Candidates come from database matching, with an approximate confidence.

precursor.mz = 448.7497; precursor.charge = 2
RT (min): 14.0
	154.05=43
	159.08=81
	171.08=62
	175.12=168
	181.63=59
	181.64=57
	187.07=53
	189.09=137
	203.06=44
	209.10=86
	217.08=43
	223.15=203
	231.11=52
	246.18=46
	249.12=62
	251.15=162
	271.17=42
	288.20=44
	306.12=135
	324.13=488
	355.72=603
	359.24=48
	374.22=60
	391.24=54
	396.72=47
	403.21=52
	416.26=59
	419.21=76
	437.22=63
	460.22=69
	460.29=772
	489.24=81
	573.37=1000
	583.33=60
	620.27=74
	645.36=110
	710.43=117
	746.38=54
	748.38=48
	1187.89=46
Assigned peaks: [(175.12, "y1"), (288.20, "y2"), (359.24, "y3"), (460.29, "y4"), (573.37, "y5"), (710.43, "y6"), (355.72, "y6^2+"), (391.24, "y7^2+"), (187.07, "b2"), (324.13, "b3"), (271.17, "y2-17"), (306.12, "b3-18"), (419.21, "b4-18"), (159.08, "a2"), (209.10, "internal AH"), (223.15, "internal HI-28"), (251.15, "internal HI")]
Suggested sequence: DAHITALR (prob. 99%)
Formula: C38H65N13O12; Error: -3.0 ppm; Cleavages seen: 7 of 7; Organism: Saccharomyces cerevisiae; Order not fixed by the main ion series: none

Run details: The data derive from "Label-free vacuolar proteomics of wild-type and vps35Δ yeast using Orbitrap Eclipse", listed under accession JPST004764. The sample under study is from Saccharomyces cerevisiae. Sample details: strain: BY4741; material: isolated vacuoles; genotype: vps35 deletion; time: stationary phase. The peptides come from proteins digested with trypsin. Note that the data were acquired on Orbitrap Eclipse with HCD fragmentation.